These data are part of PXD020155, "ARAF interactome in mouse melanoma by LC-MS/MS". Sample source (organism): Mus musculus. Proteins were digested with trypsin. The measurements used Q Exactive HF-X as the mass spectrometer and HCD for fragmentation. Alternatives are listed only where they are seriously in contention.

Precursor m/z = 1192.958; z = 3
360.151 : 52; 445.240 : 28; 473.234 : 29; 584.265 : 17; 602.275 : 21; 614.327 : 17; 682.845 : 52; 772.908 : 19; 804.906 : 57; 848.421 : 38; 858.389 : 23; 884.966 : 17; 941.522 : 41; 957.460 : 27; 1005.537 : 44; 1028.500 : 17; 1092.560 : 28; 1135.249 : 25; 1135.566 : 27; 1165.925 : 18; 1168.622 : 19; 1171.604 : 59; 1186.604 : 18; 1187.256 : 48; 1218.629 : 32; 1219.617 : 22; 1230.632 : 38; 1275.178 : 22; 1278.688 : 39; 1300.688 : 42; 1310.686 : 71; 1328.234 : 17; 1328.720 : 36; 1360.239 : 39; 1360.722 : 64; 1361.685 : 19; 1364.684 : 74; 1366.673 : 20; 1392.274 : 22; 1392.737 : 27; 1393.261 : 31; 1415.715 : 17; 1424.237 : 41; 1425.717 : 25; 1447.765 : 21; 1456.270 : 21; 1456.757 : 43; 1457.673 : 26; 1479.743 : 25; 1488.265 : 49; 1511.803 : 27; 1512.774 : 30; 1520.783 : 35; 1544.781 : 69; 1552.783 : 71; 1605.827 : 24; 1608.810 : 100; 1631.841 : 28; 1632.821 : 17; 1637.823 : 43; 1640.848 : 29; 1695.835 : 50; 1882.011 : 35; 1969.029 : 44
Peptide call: SSQGLEQQVAITRLEQISPFPFDLIM(ox)REAEK - fairly confident, 90%
Molecular formula: C157H254N42O51S
Calculated mass: 3575.8294 Da
Intensity explained: 58%
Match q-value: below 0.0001
Protein match: 2-oxoglutarate dehydrogenase-like, mitochondrial (Ogdhl, E9Q7L0)
Protein's organism: Mus musculus
Observed mass: 3575.852 Da
Stretches of unproven order: S1-G4, T12-L14, P19-F20, P21-D23, L24-K31
Fragment ions: y13 (1608.810); y11 (1364.684); y26²⁺ (1552.783); y22²⁺ (1310.686); y13²⁺ (804.906); y11²⁺ (682.845); b4 (360.151); y14 (1695.835); y25²⁺ (1488.265); parent-NH3³⁺ (1187.256); b18 (1969.029); y8 (1005.537); y11-CH4SO (1300.688); y24²⁺ (1424.237); y22-CH4SO²⁺ (1278.688); y23²⁺ (1360.239); y14²⁺ (848.421); b17 (1882.011); y20²⁺ (1218.629); b5 (473.234); b15 (1640.848); a5 (445.240); y14-CH4SO (1631.841); b9 (957.460); b14 (1511.803); b8 (858.389); y21²⁺ (1275.178); b6 (602.275); y13-CH4SO²⁺ (772.908); b16²⁺ (884.966); b10 (1028.500); y5-H2O (614.327); b6-H2O (584.265)